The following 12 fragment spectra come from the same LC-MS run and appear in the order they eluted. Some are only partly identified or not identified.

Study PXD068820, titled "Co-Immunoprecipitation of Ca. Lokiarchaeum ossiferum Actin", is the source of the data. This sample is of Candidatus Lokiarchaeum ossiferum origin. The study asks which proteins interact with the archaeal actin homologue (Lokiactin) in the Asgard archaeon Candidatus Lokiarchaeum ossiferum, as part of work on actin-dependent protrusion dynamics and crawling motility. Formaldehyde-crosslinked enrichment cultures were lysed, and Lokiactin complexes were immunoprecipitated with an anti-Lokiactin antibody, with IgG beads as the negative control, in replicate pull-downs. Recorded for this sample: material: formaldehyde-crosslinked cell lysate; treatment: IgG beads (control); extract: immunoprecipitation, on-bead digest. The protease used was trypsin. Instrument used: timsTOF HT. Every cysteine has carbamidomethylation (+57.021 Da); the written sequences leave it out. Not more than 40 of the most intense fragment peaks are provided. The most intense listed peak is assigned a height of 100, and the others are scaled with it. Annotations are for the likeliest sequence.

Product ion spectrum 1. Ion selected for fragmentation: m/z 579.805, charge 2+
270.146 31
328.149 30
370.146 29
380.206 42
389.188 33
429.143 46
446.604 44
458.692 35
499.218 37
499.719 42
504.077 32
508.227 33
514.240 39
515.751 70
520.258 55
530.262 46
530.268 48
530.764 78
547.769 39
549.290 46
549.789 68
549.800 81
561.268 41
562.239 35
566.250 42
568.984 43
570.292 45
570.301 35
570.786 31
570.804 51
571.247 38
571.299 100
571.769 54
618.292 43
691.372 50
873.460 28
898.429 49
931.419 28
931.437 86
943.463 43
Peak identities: {"380.206": "y6^2+", "931.437": "y8 +GD", "530.268": "y9^2+ +K", "520.258": "b5-NH3", "570.804": "precursor-H2O^2+", "571.299": "precursor-NH3^2+"}
Rank 1: VKGDHGDRFK
Confidence in the match: high
Also possible: nothing close
Chemical formula: C50H79N17O15; Share of listed intensity explained: 21%

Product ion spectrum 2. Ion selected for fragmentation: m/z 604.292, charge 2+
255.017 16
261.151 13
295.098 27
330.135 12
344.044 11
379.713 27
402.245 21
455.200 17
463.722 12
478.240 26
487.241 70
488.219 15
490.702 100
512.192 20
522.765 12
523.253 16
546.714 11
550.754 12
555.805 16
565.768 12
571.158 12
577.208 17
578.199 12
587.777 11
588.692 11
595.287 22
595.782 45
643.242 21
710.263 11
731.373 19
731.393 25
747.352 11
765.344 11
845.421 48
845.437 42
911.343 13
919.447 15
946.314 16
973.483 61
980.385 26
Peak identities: {"402.245": "y3 +INR", "731.373": "y6 +NSQ", "845.421": "y7 +N", "973.483": "y8 +Q", "487.241": "y8^2+", "522.765": "y9^2+ +A", "478.240": "y8-H2O^2+", "595.287": "precursor-H2O^2+", "595.782": "precursor-NH3^2+"}
Rank 1: YAQNNSQINR
Confidence in the match: very high
Also possible: nothing close
Chemical formula: C49H78N18O18; Share of listed intensity explained: 35%

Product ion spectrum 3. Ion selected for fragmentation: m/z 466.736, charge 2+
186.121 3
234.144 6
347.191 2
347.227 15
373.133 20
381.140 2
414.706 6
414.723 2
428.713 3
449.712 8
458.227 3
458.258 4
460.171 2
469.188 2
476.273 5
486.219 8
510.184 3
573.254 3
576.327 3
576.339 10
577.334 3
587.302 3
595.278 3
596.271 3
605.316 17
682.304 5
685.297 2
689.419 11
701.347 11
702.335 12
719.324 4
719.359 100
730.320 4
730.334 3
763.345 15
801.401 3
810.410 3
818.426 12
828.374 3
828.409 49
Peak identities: {"234.144": "y2 +SK", "347.227": "y3 +I", "476.273": "y4 +E", "605.316": "y5 +E", "719.359": "y6 +N", "818.426": "y7 +V", "458.258": "y4-H2O", "587.302": "y5-H2O", "701.347": "y6-H2O", "702.335": "y6-NH3", "801.401": "y7-NH3", "682.304": "b6-NH3", "186.121": "a2", "458.227": "precursor-NH3^2+", "373.133": "internal NEE", "486.219": "internal NEEI"}
Rank 1: NVNEEISK
Confidence in the match: very high
Also possible: nothing close
Chemical formula: C38H65N11O16; Share of listed intensity explained: 61%

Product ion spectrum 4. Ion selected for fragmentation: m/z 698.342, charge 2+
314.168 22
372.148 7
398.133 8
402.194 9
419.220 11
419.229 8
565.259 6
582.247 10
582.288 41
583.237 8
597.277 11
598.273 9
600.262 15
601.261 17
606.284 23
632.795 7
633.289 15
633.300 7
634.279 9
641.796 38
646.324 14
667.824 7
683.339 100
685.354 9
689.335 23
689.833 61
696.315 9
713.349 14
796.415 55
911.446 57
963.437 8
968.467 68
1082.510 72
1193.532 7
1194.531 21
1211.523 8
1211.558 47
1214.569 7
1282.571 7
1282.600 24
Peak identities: {"419.229": "y4", "582.288": "y5 +Y", "683.339": "y6 +T", "796.415": "y7 +I", "911.446": "y8 +D", "968.467": "y9 +G", "1082.510": "y10 +N", "1211.558": "y11 +E", "606.284": "y11^2+", "1282.600": "y12 +A", "641.796": "y12^2+", "314.168": "b3 +IAE", "600.262": "b6 +NGD", "713.349": "b7 +I", "402.194": "y4-NH3", "565.259": "y5-NH3", "1193.532": "y11-H2O", "1194.531": "y11-NH3", "597.277": "y11-H2O^2+", "632.795": "y12-H2O^2+", "633.289": "y12-NH3^2+", "582.247": "b6-H2O", "583.237": "b6-NH3", "696.315": "b7-NH3", "685.354": "a7", "689.335": "precursor-H2O^2+", "689.833": "precursor-NH3^2+", "633.300": "y12-H2O^2+ iso1"}
Rank 1: IAENGDITYNGTK
Confidence in the match: very high
Also possible: nothing close
Chemical formula: C59H94N16O23; Share of listed intensity explained: 88%

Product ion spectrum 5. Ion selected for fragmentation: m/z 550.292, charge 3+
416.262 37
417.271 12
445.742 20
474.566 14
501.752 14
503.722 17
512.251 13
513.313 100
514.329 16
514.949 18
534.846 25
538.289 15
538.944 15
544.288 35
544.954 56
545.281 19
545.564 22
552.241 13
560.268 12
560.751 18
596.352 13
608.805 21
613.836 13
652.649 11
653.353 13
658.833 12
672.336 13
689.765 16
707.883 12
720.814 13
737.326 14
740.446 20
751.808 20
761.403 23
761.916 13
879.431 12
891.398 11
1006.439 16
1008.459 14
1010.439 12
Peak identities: {"416.262": "y4", "513.313": "y5 +P", "740.446": "y7 +NL", "653.353": "y12^2+", "538.289": "y10-NH3^2+", "891.398": "b8-H2O", "1006.439": "b9-NH3", "503.722": "b9-NH3^2+", "560.268": "b10-NH3^2+", "544.288": "precursor-H2O^3+"}
Rank 1: QTNNVHSQNLPIAGR
Confidence in the match: high
Also possible: nothing close
Chemical formula: C68H113N25O23; Share of listed intensity explained: 35%

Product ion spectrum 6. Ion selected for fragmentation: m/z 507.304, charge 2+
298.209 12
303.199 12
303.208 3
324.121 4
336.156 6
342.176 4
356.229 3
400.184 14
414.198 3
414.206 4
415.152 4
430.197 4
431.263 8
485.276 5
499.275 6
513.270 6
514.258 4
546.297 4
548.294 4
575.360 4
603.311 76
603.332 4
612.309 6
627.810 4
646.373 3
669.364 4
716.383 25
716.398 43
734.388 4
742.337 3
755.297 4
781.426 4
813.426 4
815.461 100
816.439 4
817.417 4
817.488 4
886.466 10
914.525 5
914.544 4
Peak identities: {"303.199": "y3 +VGK", "431.263": "y5 +GA", "546.297": "y6 +D", "603.311": "y7 +G", "716.398": "y8 +L", "815.461": "y9 +V", "914.525": "y10 +V", "298.209": "b3 +VVV", "356.229": "y4-H2O"}
Rank 1: VVVLGDGAVGK
Confidence in the match: very high
Also possible: nothing close
Chemical formula: C45H80N12O14; Share of listed intensity explained: 61%

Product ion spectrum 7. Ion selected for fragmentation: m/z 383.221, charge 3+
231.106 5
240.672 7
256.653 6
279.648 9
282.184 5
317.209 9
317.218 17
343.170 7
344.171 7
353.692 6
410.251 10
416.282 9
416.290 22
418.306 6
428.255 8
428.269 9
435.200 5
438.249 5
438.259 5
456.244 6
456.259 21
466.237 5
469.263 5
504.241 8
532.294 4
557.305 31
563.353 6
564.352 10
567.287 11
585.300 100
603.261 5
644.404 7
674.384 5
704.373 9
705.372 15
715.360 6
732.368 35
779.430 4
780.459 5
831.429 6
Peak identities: {"317.218": "y3 +IGK", "416.290": "y4 +V", "563.353": "y5 +F", "282.184": "y5^2+", "343.170": "b3 +ERG", "456.259": "b4 +L", "585.300": "b5 +E", "732.368": "b6 +F", "831.429": "b7 +V", "674.384": "y6-H2O", "438.249": "b4-H2O", "567.287": "b5-H2O", "557.305": "a5", "704.373": "a6"}
Rank 1: ERGLEFVIGK
Confidence in the match: very high
Also possible: nothing close
Chemical formula: C52H86N14O15; Share of listed intensity explained: 61%

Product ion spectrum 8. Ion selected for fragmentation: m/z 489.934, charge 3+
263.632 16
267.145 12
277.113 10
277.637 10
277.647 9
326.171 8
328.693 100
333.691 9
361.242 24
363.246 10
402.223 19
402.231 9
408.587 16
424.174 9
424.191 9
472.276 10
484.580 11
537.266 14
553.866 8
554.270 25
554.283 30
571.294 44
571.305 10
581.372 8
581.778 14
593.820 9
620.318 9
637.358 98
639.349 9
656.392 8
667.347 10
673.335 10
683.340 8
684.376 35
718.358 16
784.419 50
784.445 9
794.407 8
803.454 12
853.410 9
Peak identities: {"361.242": "y3 +ITK", "637.358": "y5 +FE", "784.419": "y6 +F", "571.294": "b5", "684.376": "b6 +I", "554.283": "b9^2+ +FFE", "472.276": "y4-H2O", "620.318": "y5-NH3", "554.270": "b5-NH3", "277.637": "b5-NH3^2+", "667.347": "b6-NH3", "333.691": "b6-H2O^2+", "537.266": "internal IFFE"}
Rank 1: KRGDNIFFEITK
Confidence in the match: high
Also possible: nothing close
Chemical formula: C67H106N18O19; Share of listed intensity explained: 50%

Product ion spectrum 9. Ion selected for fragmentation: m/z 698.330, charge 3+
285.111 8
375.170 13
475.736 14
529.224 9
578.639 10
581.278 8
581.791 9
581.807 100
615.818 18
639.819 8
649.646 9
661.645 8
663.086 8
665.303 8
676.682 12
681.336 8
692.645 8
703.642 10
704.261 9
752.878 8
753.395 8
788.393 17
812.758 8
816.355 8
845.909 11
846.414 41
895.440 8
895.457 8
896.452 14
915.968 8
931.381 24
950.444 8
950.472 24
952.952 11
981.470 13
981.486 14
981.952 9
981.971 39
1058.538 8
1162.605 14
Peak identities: {"1162.605": "y10", "581.807": "y10^2+", "752.878": "y13^2+ +NID", "788.393": "y14^2+ +A", "845.909": "y15^2+ +D", "895.440": "y16^2+ +V", "952.952": "y17^2+ +D", "981.470": "y18^2+ +G", "816.355": "b8", "931.381": "b9 +D", "950.472": "y8-H2O", "692.645": "precursor-NH3^3+"}
Rank 1: MGDVDANIDPPSHNWLPSK
Confidence in the match: high
Also possible: nothing close
Chemical formula: C91H137N25O30S; Share of listed intensity explained: 43%

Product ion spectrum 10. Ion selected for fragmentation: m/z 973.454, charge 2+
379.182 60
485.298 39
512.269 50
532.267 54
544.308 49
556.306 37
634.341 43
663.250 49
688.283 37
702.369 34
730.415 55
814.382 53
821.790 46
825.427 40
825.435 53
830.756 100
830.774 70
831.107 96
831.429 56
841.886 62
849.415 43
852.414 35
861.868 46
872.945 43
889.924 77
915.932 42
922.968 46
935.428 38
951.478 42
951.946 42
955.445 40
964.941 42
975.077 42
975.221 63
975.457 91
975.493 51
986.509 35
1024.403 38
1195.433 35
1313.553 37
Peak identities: {"1313.553": "y13", "702.369": "b7-H2O", "831.429": "b8-H2O", "964.941": "precursor-NH3^2+"}
Rank 1: LISFATSETGM[+15.9949]GSDVAGMR
Confidence in the match: very low
Also possible: LISFATSETGMGSDVAGM[+15.9949]R (very low)
Too few site-determining ions to place the modification firmly.

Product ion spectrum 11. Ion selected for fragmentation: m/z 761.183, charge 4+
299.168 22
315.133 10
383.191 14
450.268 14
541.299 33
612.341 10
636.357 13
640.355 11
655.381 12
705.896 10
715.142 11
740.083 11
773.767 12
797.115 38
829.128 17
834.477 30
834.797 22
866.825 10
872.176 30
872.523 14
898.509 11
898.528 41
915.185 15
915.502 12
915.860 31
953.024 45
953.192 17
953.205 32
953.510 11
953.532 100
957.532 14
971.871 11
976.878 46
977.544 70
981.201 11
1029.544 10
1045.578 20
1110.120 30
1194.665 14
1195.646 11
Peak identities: {"898.528": "y8", "953.024": "y17^2+", "1045.578": "y19^2+ +GK", "740.083": "y20^3+ +Q", "1194.665": "y22^2+ +AV", "834.477": "y23^3+ +L", "872.176": "y24^3+ +L", "915.185": "y25^3+ +E", "953.192": "y26^3+ +N", "976.878": "y27^3+ +A", "299.168": "b3 +IAN", "541.299": "b5 +EL", "315.133": "internal ANE"}
Rank 1: IANELLAVQGKPIDIGGYYKPVEELAIK
Confidence in the match: high
Also possible: nothing close
Chemical formula: C141H229N33O41; Share of listed intensity explained: 37%

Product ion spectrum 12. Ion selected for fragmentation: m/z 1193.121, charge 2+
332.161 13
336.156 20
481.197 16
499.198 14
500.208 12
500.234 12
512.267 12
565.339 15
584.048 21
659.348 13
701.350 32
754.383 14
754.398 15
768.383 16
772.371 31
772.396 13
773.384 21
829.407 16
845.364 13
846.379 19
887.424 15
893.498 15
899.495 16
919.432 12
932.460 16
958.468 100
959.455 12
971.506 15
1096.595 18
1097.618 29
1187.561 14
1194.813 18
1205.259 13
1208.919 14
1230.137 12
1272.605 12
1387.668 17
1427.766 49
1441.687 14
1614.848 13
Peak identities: {"1096.595": "y10", "1427.766": "y13 +PAY", "899.495": "y16^2+ +IAW", "701.350": "b7", "772.396": "b8 +A", "958.468": "b9 +W", "500.208": "b5-NH3", "754.383": "b8-H2O", "1272.605": "b12-NH3", "332.161": "internal PAY"}
Rank 1: EQSTAAIAWPAYPQDQGLGIIR
Confidence in the match: low
Also possible: nothing close